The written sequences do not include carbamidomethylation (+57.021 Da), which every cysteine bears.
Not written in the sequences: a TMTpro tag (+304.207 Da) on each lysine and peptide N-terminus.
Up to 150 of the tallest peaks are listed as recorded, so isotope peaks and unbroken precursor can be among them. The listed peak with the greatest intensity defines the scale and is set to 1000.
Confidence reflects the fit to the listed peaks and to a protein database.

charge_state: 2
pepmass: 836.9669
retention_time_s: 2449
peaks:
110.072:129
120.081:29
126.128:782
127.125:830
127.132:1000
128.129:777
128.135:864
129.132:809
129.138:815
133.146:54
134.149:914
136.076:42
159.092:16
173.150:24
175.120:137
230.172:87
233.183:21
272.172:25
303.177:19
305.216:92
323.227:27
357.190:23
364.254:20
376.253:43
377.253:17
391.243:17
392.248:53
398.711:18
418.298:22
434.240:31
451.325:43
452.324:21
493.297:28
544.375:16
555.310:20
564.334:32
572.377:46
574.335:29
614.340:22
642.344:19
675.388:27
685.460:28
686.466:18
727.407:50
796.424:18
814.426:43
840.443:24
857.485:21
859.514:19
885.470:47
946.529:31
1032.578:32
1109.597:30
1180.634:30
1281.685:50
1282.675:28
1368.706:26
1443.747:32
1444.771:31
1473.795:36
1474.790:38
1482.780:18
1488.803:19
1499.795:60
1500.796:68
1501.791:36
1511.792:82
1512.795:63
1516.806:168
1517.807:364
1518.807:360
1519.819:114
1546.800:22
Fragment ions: [(126.13, "tag reporter"), (127.13, "tag reporter"), (127.13, "tag reporter"), (128.13, "tag reporter"), (128.14, "tag reporter"), (129.13, "tag reporter"), (129.14, "tag reporter"), (133.15, "tag reporter"), (134.15, "tag reporter"), (136.08, "immonium Y"), (175.12, "y1"), (303.18, "y2"), (305.22, "intact tag"), (357.19, "y3-NH3"), (364.25, "a1"), (392.25, "b1"), (493.30, "b2"), (555.31, "y10^2+"), (564.33, "b3"), (574.34, "y5"), (675.39, "y6"), (727.41, "b4"), (796.42, "b5-H2O"), (814.43, "b5"), (859.51, "y8"), (885.47, "b6"), (946.53, "y9"), (1109.60, "y10"), (1180.63, "y11"), (1281.69, "y12")]
Possible identities:
1) STAYSALTSIAQR, confident, 99%
Modifications: only the fixed ones
Formula: C66[13C]7H122N18[15N]2O24
Calculated mass: 1671.9116 Da
Intensity explained: 77%
Cleavages seen: 10 of 12
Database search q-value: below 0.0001
Protein match: Cytosolic Fe-S cluster assembly factor NUBP2 (Nubp2, Q9R061)
Position in protein: 253-265

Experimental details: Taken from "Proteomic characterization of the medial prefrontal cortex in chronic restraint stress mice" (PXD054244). The sample derives from Mus musculus. Protein digestion was performed with trypsin. The mass spectrometer was Orbitrap Fusion Lumos.